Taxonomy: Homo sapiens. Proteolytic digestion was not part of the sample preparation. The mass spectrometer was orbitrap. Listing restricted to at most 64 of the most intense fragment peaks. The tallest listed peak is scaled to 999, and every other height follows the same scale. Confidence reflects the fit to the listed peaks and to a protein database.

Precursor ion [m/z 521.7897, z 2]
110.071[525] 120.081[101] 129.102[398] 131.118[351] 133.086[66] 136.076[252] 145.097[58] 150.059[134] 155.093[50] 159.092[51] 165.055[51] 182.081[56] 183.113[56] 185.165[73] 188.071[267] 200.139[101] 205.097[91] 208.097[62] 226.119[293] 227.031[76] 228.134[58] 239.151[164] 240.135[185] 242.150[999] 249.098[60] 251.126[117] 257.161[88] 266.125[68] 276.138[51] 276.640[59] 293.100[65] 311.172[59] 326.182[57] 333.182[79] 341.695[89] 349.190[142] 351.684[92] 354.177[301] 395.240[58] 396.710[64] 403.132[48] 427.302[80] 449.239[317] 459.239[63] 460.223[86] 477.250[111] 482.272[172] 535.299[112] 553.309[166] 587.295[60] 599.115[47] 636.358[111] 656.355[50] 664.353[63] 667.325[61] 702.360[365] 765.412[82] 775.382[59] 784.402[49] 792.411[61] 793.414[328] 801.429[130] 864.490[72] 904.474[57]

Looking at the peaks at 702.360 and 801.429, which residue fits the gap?
With a residue mass of 99.068, valine (V) matches the gap of 99.069.

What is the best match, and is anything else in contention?
1. IQVPQQKAM - 99%

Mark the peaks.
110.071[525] [unknown] 120.081[101] [unknown] 129.102[398] [unknown] 131.118[351] [unknown] 133.086[66] [unknown] 136.076[252] [unknown] 145.097[58] [unknown] 150.059[134] [y1] 155.093[50] [unknown] 159.092[51] [unknown] 165.055[51] [unknown] 182.081[56] [unknown] 183.113[56] [unknown] 185.165[73] [unknown] 188.071[267] [unknown] 200.139[101] [unknown] 205.097[91] [unknown] 208.097[62] [unknown] 226.119[293] [unknown] 227.031[76] [unknown] 228.134[58] [unknown] 239.151[164] [unknown] 240.135[185] [unknown] 242.150[999] [b2] 249.098[60] [unknown] 251.126[117] [unknown] 257.161[88] [unknown] 266.125[68] [unknown] 276.138[51] [unknown] 276.640[59] [unknown] 293.100[65] [unknown] 311.172[59] [unknown] 326.182[57] [unknown] 333.182[79] [unknown] 341.695[89] [unknown] 349.190[142] [y3] 351.684[92] [y6 2+] 354.177[301] [internal PQQ] 395.240[58] [unknown] 396.710[64] [unknown] 403.132[48] [unknown] 427.302[80] [unknown] 449.239[317] [unknown] 459.239[63] [y4-H2O] 460.223[86] [y4-NH3] 477.250[111] [y4] 482.272[172] [internal PQQK] 535.299[112] [unknown] 553.309[166] [internal PQQKA] 587.295[60] [unknown] 599.115[47] [unknown] 636.358[111] [unknown] 656.355[50] [unknown] 664.353[63] [unknown] 667.325[61] [unknown] 702.360[365] [y6] 765.412[82] [unknown] 775.382[59] [unknown] 784.402[49] [y7-NH3] 792.411[61] [unknown] 793.414[328] [unknown] 801.429[130] [y7] 864.490[72] [unknown] 904.474[57] [unknown]

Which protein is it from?
Polymerase delta-interacting protein 3 (POLDIP3, Q9BY77), residues 149 to 157.